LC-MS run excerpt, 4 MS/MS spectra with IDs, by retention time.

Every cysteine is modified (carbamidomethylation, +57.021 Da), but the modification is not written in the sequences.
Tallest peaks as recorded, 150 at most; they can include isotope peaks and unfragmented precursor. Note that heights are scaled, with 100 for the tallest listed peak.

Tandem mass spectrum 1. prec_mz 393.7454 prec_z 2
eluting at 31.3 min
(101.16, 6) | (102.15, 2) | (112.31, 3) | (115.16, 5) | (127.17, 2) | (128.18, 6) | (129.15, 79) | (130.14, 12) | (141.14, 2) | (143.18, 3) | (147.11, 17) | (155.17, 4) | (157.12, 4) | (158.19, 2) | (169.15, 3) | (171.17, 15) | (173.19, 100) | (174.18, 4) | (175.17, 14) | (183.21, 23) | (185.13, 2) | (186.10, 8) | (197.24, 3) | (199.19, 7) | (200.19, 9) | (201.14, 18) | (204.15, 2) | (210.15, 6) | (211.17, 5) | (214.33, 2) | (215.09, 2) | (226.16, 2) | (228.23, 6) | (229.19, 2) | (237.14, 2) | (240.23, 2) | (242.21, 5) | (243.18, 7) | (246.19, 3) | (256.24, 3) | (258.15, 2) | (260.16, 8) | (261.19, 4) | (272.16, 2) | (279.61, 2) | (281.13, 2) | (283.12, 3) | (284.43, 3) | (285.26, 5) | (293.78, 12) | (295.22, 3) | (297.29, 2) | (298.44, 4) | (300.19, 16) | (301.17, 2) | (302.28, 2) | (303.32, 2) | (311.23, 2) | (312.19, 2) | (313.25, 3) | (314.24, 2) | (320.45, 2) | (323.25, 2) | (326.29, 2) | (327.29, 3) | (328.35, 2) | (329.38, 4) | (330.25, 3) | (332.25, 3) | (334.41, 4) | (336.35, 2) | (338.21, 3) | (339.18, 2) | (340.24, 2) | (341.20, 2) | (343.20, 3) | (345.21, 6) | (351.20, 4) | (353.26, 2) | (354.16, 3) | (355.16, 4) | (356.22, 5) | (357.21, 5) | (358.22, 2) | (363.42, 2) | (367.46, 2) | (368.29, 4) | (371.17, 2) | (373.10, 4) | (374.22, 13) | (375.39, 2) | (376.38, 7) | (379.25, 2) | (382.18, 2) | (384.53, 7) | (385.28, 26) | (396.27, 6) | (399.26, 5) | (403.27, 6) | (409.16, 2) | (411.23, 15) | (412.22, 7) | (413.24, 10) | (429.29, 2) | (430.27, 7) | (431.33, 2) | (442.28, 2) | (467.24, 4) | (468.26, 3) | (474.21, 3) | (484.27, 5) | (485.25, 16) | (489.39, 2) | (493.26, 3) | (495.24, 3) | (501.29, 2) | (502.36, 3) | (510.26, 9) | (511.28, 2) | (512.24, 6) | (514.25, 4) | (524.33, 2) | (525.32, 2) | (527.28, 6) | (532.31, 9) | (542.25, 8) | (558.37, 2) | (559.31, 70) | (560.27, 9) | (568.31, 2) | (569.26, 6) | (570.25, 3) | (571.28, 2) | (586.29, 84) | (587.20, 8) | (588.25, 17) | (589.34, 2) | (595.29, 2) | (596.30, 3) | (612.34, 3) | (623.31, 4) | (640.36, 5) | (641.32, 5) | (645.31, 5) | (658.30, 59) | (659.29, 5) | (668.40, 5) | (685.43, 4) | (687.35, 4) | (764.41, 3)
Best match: KVGQNLK, 99%
Calculated mass: 785.4759 Da
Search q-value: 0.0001
Ions assigned: 129.15 (y(1)-H2O) | 559.31 (y(5)) | 658.30 (y(6)) | 147.11 (y(1)) | 485.25 (y(4)-NH3) | 374.22 (y(3)) | 413.24 (b(4)) | 510.26 (b(5)-NH3) | 200.19 (a(2)) | 560.27 (y(5) M+1) | 260.16 (y(2)) | 228.23 (b(2)) | 527.28 (b(5)) | 210.15 (b(2)-H2O) | 659.29 (y(6) M+1) | 285.26 (b(3)) | 623.31 (b(6)-NH3) | 511.28 (b(5)-NH3 M+1) | 375.39 (y(3) M+1)

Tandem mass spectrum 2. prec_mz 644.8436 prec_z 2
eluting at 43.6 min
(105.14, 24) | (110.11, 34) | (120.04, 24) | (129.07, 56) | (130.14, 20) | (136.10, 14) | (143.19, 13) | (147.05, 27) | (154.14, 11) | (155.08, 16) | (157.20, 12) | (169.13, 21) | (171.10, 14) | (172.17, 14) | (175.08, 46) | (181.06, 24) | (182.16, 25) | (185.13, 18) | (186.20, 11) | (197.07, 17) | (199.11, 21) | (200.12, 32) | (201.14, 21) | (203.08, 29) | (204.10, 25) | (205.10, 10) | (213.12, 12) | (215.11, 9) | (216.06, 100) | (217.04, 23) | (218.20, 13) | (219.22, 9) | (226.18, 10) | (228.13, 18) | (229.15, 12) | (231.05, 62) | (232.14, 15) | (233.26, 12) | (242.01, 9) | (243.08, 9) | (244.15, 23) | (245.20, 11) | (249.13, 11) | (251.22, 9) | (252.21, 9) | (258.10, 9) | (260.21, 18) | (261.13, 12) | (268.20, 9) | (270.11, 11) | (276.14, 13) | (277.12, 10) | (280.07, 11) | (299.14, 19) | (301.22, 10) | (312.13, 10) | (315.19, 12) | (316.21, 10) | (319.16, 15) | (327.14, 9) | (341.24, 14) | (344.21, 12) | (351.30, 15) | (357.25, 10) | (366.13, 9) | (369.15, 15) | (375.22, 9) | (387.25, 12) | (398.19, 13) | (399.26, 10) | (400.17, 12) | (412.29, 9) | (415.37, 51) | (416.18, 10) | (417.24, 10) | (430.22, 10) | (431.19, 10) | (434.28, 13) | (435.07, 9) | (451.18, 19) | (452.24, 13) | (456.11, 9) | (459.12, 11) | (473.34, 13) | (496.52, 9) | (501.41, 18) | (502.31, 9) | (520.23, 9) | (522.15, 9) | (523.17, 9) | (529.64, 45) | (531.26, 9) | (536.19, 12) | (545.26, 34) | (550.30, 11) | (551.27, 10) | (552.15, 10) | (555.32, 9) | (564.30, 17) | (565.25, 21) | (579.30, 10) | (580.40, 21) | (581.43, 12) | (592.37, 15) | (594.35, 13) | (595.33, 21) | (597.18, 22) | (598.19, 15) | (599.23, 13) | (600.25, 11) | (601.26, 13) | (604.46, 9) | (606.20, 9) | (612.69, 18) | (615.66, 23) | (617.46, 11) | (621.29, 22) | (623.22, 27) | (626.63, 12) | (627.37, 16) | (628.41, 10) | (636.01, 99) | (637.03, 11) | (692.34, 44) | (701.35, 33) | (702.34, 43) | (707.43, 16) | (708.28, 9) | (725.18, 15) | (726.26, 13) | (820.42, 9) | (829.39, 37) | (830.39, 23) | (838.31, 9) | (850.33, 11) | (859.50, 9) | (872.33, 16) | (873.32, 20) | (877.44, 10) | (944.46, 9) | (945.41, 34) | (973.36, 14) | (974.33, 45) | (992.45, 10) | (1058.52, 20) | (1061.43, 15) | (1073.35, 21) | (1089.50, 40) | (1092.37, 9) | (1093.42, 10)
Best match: QAPYHAAYLVR, 99%
Calculated mass: 1287.6724 Da
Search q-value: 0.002
Ions assigned: 636.01 (p-H2O++) | 415.37 (y(7)++) | 175.08 (y(1)) | 692.34 (y(6)) | 1089.50 (y(9)) | 829.39 (y(7)) | 545.26 (y(9)++) | 110.11 (imm H) | 200.12 (b(2)) | 830.39 (y(7) M+1) | 597.18 (b(5)) | 621.29 (y(5)) | 369.15 (y(3)-H2O) | 136.10 (imm Y) | 387.25 (y(3)) | 280.07 (b(3)-NH3) | 550.30 (y(4)) | 992.45 (y(8))

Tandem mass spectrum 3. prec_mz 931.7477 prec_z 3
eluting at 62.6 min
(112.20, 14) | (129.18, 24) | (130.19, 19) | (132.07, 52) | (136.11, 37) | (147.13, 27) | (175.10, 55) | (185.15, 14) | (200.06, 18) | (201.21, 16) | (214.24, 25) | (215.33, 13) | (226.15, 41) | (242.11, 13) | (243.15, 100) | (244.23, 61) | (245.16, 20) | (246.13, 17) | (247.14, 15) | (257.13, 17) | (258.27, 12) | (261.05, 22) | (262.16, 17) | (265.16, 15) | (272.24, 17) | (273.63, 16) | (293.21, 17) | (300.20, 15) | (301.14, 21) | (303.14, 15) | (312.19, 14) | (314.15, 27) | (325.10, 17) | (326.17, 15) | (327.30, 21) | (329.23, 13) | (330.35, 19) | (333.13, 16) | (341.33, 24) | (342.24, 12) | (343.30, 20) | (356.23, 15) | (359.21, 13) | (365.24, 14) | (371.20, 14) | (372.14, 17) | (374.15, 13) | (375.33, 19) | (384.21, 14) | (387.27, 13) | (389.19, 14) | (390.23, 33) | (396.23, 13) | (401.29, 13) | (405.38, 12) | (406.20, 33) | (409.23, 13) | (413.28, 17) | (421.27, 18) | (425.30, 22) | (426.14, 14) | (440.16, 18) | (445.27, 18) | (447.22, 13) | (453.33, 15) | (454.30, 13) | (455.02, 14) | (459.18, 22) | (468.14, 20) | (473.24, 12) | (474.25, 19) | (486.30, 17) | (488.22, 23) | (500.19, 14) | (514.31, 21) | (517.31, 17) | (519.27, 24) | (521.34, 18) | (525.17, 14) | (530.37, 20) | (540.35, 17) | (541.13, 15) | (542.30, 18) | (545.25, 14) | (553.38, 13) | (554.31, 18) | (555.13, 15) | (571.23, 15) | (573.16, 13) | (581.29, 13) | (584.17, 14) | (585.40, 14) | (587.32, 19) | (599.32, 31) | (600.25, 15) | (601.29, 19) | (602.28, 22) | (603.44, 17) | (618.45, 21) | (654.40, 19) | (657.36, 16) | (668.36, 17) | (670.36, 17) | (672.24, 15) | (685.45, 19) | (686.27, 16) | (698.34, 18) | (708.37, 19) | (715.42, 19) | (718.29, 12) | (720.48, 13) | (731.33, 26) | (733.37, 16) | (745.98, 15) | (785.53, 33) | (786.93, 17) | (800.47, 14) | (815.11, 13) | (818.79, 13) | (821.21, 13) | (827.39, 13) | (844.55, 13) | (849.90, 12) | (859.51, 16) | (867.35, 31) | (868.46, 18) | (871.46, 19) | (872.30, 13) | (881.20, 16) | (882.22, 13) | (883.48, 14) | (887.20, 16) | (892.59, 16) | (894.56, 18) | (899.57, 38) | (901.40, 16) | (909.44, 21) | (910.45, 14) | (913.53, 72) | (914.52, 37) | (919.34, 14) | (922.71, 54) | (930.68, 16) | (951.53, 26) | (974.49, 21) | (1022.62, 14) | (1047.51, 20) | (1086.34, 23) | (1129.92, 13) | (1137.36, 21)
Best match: NQYETGAQLTDEEIDAM(+15.99)HQDELAR, 99%
Calculated mass: 2792.2195 Da
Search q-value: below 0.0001
Ions assigned: 243.15 (b(2)) | 175.10 (y(1)) | 136.11 (imm Y) | 406.20 (b(3)) | 731.33 (y(6)) | 951.53 (y(16)++) | 488.22 (y(4)) | 246.13 (y(2)) | 786.93 (y(13)++) | 359.21 (y(3)) | 844.55 (y(14)++)

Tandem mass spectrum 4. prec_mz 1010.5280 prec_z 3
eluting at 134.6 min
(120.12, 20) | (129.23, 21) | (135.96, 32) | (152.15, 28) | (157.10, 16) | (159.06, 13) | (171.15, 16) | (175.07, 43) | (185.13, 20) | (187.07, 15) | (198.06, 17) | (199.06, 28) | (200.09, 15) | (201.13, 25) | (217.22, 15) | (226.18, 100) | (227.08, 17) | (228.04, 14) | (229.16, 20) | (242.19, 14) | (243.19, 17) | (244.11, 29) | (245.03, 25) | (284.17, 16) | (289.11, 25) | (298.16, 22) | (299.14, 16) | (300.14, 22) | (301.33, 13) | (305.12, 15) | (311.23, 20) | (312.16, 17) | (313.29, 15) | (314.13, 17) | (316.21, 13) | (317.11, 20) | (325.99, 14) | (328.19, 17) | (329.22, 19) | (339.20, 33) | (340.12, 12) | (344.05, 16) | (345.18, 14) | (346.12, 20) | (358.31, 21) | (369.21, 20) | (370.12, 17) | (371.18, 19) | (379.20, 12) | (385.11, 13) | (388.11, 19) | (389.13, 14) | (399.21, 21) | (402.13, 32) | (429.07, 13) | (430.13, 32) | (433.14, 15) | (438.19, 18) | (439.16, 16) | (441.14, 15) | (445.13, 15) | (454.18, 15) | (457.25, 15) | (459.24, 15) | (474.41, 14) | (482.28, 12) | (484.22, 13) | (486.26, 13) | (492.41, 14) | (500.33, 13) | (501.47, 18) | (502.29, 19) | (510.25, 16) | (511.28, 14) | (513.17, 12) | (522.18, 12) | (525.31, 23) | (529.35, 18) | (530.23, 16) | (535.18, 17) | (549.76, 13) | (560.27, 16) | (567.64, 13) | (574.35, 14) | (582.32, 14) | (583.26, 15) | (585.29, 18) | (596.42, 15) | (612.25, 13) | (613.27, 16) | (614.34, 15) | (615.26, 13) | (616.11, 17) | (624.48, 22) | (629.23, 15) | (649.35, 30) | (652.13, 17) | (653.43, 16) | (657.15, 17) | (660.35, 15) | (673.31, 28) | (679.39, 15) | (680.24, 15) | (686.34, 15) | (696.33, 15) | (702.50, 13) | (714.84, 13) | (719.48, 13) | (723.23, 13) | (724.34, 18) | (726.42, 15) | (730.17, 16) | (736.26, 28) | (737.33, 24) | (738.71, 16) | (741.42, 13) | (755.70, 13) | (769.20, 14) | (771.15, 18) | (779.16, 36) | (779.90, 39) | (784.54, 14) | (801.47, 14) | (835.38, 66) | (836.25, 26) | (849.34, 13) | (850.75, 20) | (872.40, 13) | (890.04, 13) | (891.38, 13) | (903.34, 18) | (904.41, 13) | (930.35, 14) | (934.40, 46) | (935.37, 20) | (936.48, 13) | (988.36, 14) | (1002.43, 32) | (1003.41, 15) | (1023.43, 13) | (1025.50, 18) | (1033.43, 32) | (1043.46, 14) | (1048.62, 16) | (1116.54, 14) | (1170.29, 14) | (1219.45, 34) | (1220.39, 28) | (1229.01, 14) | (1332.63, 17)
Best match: DSNLKPTFVIDELPQIGEVVWNFVNR, 99%
Calculated mass: 3028.5658 Da
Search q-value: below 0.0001
Source protein: Receptor-recognising protein Gp38 domain-containing protein (SPN3US_0155, G5DEP8)
Ions assigned: 835.38 (y(6)) | 934.40 (y(7)) | 175.07 (y(1)) | 779.90 (y(13)++) | 1219.45 (y(10)) | 430.13 (b(4)) | 1033.43 (y(8)) | 402.13 (a(4)) | 1002.43 (b(9)) | 649.35 (y(5)) | 1220.39 (y(10) M+1) | 836.25 (y(6) M+1) | 289.11 (y(2)) | 317.11 (b(3)) | 120.12 (imm F) | 935.37 (y(7) M+1) | 371.18 (y(3)-NH3) | 388.11 (y(3)) | 903.34 (b(8)) | 1332.63 (y(11)) | 535.18 (y(4)) | 1048.62 (b(19)++) | 157.10 (y(1)-H2O) | 1003.41 (b(9) M+1) | 159.06 (imm W) | 904.41 (b(8) M+1) | 849.34 (b(15)++)

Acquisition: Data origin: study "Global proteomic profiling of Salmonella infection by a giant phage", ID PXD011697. The sample analysed here came from Salmonella phage SPN3US. Protease for the digest: trypsin. Instrument = Orbitrap Fusion Lumos. MS2 resolution: low (0.5 m/z tolerance).